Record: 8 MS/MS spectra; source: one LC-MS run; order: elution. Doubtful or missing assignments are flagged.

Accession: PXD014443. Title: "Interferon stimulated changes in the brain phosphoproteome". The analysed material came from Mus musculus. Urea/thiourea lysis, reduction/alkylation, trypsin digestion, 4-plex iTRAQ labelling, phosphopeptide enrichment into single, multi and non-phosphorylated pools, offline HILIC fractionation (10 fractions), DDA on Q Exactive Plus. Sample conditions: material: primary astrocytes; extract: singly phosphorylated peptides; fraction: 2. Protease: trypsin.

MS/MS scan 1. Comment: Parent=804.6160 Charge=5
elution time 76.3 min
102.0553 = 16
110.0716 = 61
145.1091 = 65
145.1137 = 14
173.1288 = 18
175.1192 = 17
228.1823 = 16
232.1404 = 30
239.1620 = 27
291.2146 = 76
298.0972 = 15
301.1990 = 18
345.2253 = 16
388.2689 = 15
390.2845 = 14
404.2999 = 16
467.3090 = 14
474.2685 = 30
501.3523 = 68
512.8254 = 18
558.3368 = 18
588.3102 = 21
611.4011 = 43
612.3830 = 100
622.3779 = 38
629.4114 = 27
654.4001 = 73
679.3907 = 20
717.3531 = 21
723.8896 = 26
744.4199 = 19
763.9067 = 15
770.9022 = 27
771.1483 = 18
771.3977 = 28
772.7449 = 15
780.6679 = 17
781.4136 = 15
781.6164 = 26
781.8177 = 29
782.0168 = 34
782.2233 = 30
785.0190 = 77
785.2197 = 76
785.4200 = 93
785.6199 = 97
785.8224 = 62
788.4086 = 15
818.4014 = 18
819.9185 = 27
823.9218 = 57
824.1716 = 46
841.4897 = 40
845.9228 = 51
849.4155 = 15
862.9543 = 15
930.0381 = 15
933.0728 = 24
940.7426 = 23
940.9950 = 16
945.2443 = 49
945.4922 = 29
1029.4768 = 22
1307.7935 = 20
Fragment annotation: y4-17 612.38, b17^3 785.02, y1 291.21, y9^2 654.40, y3 501.35, tag ion 145.11, immonium H 110.07, b12^2 845.92, y4-18 611.40, y6 841.49, y13^3 622.38, b3 474.27, b1 232.14, y4 629.41, b10^2 723.89, y13^2 933.07, b4 588.31, b5 717.35, internal-PPK[iTRAQ4plex]PD 679.39, y9 1307.79, internal-PTSK[iTRAQ4plex] 558.34, b6 818.40, y2 404.30, immonium E 102.06, b2 345.23, internal-C[Carbamidomethyl]H 298.10, b11^2 788.41, internal-K[iTRAQ4plex]PP 467.31
First choice: [iTRAQ4plex]-SLENETLNK[iTRAQ4plex]EEDC[Carbamidomethyl]HS[Phospho]PTSK[iTRAQ4plex]PPK[iTRAQ4plex]PDQPLK[iTRAQ4plex] [good]
Protein match: Eukaryotic translation initiation factor 4B (Eif4b, Q8BGD9) | Residues whose order the peaks leave open: L7-E10, C13-S15, P16-T17, S18-K19, P20-K22, P23-D24

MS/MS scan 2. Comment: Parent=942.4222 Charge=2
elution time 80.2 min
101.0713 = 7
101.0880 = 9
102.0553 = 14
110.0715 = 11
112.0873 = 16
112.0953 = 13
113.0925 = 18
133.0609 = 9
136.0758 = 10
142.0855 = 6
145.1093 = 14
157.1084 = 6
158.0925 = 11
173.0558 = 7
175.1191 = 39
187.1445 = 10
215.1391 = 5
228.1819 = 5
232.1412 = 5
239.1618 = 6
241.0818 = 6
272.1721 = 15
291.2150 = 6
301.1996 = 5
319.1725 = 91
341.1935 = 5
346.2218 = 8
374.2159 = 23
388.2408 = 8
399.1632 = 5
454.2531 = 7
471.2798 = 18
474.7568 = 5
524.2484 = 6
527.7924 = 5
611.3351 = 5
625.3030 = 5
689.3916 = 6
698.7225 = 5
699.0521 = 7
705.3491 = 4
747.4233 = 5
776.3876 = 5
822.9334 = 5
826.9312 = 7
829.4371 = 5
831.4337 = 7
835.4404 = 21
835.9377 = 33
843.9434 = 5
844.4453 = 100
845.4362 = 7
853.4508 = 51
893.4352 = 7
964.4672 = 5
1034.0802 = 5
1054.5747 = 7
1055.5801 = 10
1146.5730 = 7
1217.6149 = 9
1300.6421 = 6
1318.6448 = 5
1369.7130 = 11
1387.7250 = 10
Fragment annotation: y3 319.17, y1 175.12, b3-98 471.28, immonium R-17 112.09, tag ion 145.11, y1-17 158.09, y13-98 1217.61, b2 388.24, y12-98 1146.57, parent-98^2 893.44, y1-18 157.11, y8 776.39, b1 232.14, y10 964.47, y7 705.35
First choice: [iTRAQ4plex]-SRT[Phospho]AS[Phospho]LTSAASIDGSR [fair]; [iTRAQ4plex]-SRT[Phospho]ASLTS[Phospho]AASIDGSR [speculative]; [iTRAQ4plex]-S[Phospho]RTAS[Phospho]LTSAASIDGSR [speculative]
The peaks do not settle the modification site.
Protein match: Protein NDRG2 (Ndrg2, Q9QYG0)

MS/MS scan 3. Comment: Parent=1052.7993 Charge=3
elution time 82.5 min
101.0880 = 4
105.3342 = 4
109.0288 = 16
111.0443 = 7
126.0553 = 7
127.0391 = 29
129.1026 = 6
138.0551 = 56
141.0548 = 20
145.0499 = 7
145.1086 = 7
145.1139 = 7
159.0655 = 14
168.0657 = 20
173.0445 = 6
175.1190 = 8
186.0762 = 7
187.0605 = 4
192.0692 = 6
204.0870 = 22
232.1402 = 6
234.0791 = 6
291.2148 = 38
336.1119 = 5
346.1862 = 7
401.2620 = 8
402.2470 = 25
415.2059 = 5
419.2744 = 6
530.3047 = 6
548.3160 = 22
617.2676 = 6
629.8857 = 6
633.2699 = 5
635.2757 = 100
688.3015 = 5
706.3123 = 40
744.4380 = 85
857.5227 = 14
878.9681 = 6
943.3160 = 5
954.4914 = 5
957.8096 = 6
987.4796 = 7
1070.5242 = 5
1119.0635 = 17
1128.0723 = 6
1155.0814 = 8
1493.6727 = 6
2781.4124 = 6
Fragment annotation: b5 635.28, y5 744.44, b6 706.31, y1 291.21, y2-17 402.25, y3 548.32, y6 857.52, y2-18 401.26, b2 346.19, tag ion 145.11, b1 232.14, b5-18 617.27, y3-18 530.30, y8^2 629.89, y2 419.27, b6-18 688.30, b3-18 415.21
First choice: [iTRAQ4plex]-SNSSDAPGEES[Phospho]S[Phospho]SETEK[iTRAQ4plex]EIPVEQK[iTRAQ4plex] [speculative]; [iTRAQ4plex]-SNSSDAPGEES[Phospho]SS[Phospho]ETEK[iTRAQ4plex]EIPVEQK[iTRAQ4plex] [speculative]; [iTRAQ4plex]-SNSSDAPGEESS[Phospho]S[Phospho]ETEK[iTRAQ4plex]EIPVEQK[iTRAQ4plex] [speculative]; [iTRAQ4plex]-SNSSDAPGEES[Phospho]SSET[Phospho]EK[iTRAQ4plex]EIPVEQK[iTRAQ4plex] [speculative]
The peaks do not settle the modification site.

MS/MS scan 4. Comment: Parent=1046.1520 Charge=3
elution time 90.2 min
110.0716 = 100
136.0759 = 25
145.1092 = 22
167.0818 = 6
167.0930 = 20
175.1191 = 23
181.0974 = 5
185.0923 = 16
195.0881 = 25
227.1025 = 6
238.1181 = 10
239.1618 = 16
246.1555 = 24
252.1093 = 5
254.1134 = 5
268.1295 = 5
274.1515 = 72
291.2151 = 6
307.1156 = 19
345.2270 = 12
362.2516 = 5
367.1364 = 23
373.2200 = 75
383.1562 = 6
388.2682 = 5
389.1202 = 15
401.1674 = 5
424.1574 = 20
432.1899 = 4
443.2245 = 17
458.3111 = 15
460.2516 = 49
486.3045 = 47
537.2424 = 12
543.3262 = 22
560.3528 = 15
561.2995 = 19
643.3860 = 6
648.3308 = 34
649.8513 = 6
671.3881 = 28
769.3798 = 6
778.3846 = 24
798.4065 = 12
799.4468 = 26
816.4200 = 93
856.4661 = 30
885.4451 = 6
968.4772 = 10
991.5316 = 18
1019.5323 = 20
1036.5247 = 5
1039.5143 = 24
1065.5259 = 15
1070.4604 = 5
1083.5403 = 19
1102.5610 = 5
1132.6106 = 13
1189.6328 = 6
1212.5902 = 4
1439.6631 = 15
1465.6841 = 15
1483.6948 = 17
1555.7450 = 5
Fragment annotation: immonium H 110.07, y8 816.42, b2 373.22, b1 274.15, y4 460.25, b3 486.30, y6 648.33, b7 856.47, b5 671.39, b6 799.45, internal-GH 195.09, immonium Y 136.08, a1 246.16, b14^2 778.38, y1 175.12, internal-HGGD 367.14, b4 543.33, tag ion 145.11, internal-GH-28 167.09, b8 1019.53, y11-98 1083.54, y5 561.30, a8 991.53, y15-98 1483.69, y4-17 443.22, internal-PS 185.09, a3 458.31, b9 1132.61, a2 345.23, y8-18 798.41, b14-18^2 769.38, b10 1189.63, internal-PS-18 167.08, a5 643.39, internal-EP 227.10, y9-98 885.45, internal-GHG 252.11, internal-PSSE 401.17, y12-98 1212.59
First choice: [iTRAQ4plex]-EVLGQQGYIGHGGDPSSEPTS[Phospho]PASTPSTR [fair]; [iTRAQ4plex]-EVLGQQGYIGHGGDPSSEPT[Phospho]SPASTPSTR [speculative]
The peaks do not settle the modification site.
Protein match: Tripartite motif-containing protein 46 (Trim46, Q7TNM2)

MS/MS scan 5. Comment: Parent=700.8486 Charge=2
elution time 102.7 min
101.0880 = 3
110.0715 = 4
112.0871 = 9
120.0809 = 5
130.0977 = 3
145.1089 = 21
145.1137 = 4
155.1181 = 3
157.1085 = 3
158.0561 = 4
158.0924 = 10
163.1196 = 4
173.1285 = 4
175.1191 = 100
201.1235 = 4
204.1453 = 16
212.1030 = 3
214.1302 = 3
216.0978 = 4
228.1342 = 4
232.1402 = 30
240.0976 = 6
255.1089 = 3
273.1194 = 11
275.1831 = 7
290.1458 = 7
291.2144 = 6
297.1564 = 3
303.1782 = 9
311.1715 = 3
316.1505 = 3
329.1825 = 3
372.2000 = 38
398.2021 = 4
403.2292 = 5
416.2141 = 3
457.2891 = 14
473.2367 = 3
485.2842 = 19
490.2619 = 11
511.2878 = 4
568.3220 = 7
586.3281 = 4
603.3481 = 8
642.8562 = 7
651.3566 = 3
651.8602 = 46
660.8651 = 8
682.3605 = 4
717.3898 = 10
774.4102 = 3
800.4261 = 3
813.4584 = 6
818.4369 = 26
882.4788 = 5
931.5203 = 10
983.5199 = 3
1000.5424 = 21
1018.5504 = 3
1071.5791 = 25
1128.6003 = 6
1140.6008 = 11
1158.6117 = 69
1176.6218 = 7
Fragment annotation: y1 175.12, parent-98^2 651.86, b3-98 372.20, b1 232.14, y7 818.44, y10-98 1071.58, tag ion 145.11, y9-98 1000.54, b4-98 485.28, a1 204.15, y2-17 273.12, y4 490.26, y1-17 158.09, y6 717.39, y8 931.52, b2 303.18, immonium R-17 112.09, y5 603.35, y2 290.15, a2 275.18, b10-98 1128.60, b7-98 813.46, y3 403.23, internal-TN 216.10, internal-LS-28 173.13, b5-98 586.33, internal-LS 201.12, internal-NL 228.13, y4-17 473.24, y1-18 157.11, y7-18 800.43, internal-ITN-18 311.17, internal-ITN 329.18, internal-TNLS 416.21, internal-SLD 316.15
First choice: [iTRAQ4plex]-SAS[Phospho]ITNLSLDR [firm]
Protein match: 1-phosphatidylinositol 3-phosphate 5-kinase (Pikfyve, Q9Z1T6) | Residues whose order the peaks leave open: none

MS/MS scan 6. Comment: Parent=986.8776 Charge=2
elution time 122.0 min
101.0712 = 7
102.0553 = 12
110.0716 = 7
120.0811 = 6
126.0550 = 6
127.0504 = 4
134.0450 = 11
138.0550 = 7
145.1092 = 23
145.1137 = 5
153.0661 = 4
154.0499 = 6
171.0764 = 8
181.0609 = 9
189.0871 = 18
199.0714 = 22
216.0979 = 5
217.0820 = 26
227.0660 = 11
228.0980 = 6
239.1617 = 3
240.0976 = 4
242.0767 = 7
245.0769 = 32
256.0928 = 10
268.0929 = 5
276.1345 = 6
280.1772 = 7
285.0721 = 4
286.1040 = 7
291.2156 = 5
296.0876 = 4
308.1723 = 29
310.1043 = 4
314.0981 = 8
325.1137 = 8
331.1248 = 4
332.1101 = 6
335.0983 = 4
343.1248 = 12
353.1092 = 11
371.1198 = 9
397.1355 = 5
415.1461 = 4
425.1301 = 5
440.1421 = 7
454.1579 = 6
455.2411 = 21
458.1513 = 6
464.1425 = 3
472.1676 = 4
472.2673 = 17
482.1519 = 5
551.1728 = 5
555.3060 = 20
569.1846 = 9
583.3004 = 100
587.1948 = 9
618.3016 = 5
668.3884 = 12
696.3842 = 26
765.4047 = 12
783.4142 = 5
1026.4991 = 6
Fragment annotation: b3 583.30, y2-18 245.08, b1 308.17, internal-SE 217.08, b4 696.38, tag ion 145.11, internal-SE-18 199.07, b2 455.24, a3 555.31, internal-SE-28 189.09, b5-18 765.40, immonium E 102.06, a4 668.39, y1 134.05, a1 280.18, immonium Q 101.07, y3-98 332.11, internal-FQ 276.13, b7 1026.50, immonium F 120.08, internal-SQ 216.10, b5 783.41, internal-SQD 331.12
First choice: [iTRAQ4plex]-YFQISQDEDGSES[Phospho]ED [fair]; [iTRAQ4plex]-YFQISQDEDGS[Phospho]ESED [speculative]
The peaks do not settle the modification site.
Protein match: Ribosomal protein eL22-like 1 (Rpl22l1, Q9D7S7)

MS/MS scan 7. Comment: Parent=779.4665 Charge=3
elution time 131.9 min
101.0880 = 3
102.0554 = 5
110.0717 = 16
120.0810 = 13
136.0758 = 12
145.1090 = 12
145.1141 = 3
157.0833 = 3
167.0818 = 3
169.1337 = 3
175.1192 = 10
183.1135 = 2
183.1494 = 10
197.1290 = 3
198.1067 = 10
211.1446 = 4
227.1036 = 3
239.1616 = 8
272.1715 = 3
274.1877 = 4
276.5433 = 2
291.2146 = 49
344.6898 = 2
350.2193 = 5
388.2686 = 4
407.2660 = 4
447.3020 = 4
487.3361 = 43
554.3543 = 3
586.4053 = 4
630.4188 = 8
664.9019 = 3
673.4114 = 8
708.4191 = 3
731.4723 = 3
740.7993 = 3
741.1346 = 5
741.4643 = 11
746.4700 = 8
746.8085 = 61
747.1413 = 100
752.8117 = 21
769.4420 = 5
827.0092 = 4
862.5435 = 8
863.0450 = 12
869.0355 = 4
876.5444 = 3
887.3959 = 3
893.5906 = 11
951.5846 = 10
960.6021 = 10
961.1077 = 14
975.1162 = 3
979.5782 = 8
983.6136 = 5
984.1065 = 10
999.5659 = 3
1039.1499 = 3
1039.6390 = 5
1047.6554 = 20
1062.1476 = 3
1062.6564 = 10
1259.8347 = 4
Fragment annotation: parent-98^3 M+1 747.14, parent-98^3 746.81, y1 291.21, y3 487.34, tag ion 145.11, y7 893.59, b9-98 979.58, b12-98^2 673.41, y10^2 630.42, b7-98 769.44, internal-PPIV 407.27, y7^2 447.30, b15-98^2 827.01, y10 1259.83, y1-17 274.19, y4 586.41, b4-98 554.35, b16-98^2 876.54
First choice: [iTRAQ4plex]-RALS[Phospho]SAGPIPIRPPIVPVK[iTRAQ4plex] [tentative]; [iTRAQ4plex]-RALSS[Phospho]AGPIPIRPPIVPVK[iTRAQ4plex] [tentative]
The peaks do not settle the modification site.
Protein match: Protein MTSS 2 (Mtss2, Q6P9S0)

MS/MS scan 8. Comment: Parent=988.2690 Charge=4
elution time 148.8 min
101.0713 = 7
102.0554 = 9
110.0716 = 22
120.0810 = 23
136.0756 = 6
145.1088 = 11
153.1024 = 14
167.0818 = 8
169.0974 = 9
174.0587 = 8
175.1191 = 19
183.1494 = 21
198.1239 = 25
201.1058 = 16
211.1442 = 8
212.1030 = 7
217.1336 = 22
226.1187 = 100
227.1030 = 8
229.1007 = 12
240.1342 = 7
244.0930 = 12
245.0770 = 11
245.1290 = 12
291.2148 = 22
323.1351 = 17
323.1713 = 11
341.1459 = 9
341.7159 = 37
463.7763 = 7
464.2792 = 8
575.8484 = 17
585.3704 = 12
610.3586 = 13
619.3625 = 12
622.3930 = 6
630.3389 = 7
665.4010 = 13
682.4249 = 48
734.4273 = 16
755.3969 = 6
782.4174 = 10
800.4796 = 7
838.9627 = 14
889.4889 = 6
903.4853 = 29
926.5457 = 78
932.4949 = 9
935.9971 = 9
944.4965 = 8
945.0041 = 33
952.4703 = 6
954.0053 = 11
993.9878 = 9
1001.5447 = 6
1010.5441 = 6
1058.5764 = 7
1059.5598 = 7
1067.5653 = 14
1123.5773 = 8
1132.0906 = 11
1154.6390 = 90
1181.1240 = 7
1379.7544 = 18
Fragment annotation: internal-PQ 226.12, y10 1154.64, y8 926.55, y6 682.42, y6^2 341.72, b13-98^2 903.49, internal-PQ-28 198.12, immonium F 120.08, internal-PF-28 217.13, internal-PI-28 183.15, y1 175.12, y12 1379.75, internal-NEP-18 323.14, internal-PM-28 201.11, b4 734.43, b16-98^2 1067.57, b12-98^2 838.96, y6-17 665.40, internal-PM 229.10, y5 585.37, internal-PF 245.13, internal-EN 244.09, b14-98^2 954.01, internal-PQP 323.17, b17-98^2 1132.09, tag ion 145.11, b11-98^2 782.42, immonium E 102.06, internal-NEP 341.15, b14-18^2 993.99, internal-PI 211.14, internal-EP 227.10, y8^2 M+1 464.28, immonium Q 101.07, y8^2 463.78, b15-98^2 1010.54, b13^2 952.47
First choice: [iTRAQ4plex]-TK[iTRAQ4plex]TDTK[iTRAQ4plex]ENS[Phospho]GSLETINEPIPQPMPFPPSIIR [tentative]; [iTRAQ4plex]-TK[iTRAQ4plex]TDTK[iTRAQ4plex]ENSGS[Phospho]LETINEPIPQPMPFPPSIIR [speculative]; [iTRAQ4plex]-TK[iTRAQ4plex]TDT[Phospho]K[iTRAQ4plex]ENSGSLETINEPIPQPMPFPPSIIR [speculative]
The peaks do not settle the modification site.
Protein match: Membrane-associated guanylate kinase, WW and PDZ domain-containing protein 3 (Magi3, Q9EQJ9)